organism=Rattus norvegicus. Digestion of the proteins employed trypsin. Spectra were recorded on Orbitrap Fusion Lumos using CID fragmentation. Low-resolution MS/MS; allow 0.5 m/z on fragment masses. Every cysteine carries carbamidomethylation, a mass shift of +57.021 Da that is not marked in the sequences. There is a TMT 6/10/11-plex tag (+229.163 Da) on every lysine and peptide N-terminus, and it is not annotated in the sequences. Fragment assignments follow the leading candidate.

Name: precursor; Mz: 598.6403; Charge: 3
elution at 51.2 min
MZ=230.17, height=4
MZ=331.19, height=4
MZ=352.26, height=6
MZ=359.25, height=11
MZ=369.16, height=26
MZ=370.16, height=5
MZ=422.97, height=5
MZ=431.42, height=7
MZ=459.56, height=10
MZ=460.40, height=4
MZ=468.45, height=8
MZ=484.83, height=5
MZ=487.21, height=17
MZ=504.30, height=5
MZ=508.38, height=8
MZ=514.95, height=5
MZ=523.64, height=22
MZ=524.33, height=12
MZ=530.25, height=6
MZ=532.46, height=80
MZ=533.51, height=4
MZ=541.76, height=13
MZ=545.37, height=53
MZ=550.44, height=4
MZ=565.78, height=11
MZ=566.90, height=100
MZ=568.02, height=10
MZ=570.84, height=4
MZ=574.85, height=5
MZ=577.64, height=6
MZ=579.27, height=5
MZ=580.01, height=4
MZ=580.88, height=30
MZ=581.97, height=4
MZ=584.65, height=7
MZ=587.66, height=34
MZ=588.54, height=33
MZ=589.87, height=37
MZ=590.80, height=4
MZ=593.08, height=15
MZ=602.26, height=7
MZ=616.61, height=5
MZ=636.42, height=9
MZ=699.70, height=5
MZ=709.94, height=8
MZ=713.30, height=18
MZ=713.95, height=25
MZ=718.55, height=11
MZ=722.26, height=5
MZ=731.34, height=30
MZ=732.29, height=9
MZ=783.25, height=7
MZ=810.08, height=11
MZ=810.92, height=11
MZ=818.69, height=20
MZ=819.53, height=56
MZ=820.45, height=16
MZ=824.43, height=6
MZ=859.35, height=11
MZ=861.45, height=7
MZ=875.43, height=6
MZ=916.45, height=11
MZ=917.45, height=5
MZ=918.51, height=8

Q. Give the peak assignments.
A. 369.16 y3 | 468.45 y8++ | 532.46 y9++ | 718.55 y12++ | 359.25 b1 | 487.21 b2 | 602.26 b3 | 731.34 b4 | 859.35 b5 | 916.45 b6 | 636.42 y5-NH3 | 861.45 y7-NH3 | 918.51 y8-NH3 | 331.19 a1 | 713.30 b10++ or b4-H2O | 370.16 y3 isotope | 732.29 b4 isotope | 917.45 b6 isotope

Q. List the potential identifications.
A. EQDEQGPQQRPPR
Reliability: confident, 99%

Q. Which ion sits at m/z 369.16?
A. m/z 369.16 represents y3, namely the last 3 residues (PPR), charge 1+.

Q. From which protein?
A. Protein unc-93 homolog B1 (Unc93b1, A6HYP4), residues 230 to 242.

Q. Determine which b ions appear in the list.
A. b1, b2, b3, b4, b5 and b6.